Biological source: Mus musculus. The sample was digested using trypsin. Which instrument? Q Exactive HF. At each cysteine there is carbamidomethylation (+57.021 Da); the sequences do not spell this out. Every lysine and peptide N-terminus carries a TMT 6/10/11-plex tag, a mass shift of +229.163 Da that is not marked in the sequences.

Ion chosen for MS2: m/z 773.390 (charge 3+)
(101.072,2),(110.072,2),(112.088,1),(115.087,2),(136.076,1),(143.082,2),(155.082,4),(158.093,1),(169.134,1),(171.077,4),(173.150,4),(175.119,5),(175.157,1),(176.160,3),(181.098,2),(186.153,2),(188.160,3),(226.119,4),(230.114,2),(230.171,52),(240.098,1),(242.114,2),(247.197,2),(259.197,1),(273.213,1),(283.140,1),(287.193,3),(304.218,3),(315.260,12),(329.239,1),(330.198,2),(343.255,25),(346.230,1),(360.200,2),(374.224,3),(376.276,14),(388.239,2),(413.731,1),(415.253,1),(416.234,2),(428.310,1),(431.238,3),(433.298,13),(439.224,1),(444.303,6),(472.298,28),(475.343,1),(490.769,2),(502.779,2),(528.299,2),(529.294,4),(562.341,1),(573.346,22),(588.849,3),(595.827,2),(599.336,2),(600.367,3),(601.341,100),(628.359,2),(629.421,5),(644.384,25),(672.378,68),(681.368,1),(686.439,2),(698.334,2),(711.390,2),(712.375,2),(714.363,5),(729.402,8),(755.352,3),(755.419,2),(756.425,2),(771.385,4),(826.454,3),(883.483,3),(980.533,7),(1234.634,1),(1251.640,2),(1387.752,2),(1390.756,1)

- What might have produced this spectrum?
  - GSPGADGPAGSPGTPGPQGIAGQR (confidence 90%)

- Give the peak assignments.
  immonium Q at 101.072; immonium R-NH3 at 112.088; y1-NH3 at 158.093; y1 at 175.119; int. PGA at 226.119; whole tag at 230.171; int. SPG at 242.114; a1 at 259.197; int. GPQ at 283.140; b1 at 287.193; a2 at 346.230; y3 at 360.200; b2 at 374.224; y8^2 at 413.731; y4 at 431.238; y10^2 at 490.769; b4 at 528.299; b5 at 599.336; y6 at 601.341; y7-NH3 at 712.375; b6 at 714.363; y7 at 729.402; b7 at 771.385; y8 at 826.454; y9 at 883.483; y10 at 980.533

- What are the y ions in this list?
  y1, y3, y4, y6, y7, y8, y9 and y10.

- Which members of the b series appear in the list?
  b1, b2, b4, b5, b6 and b7.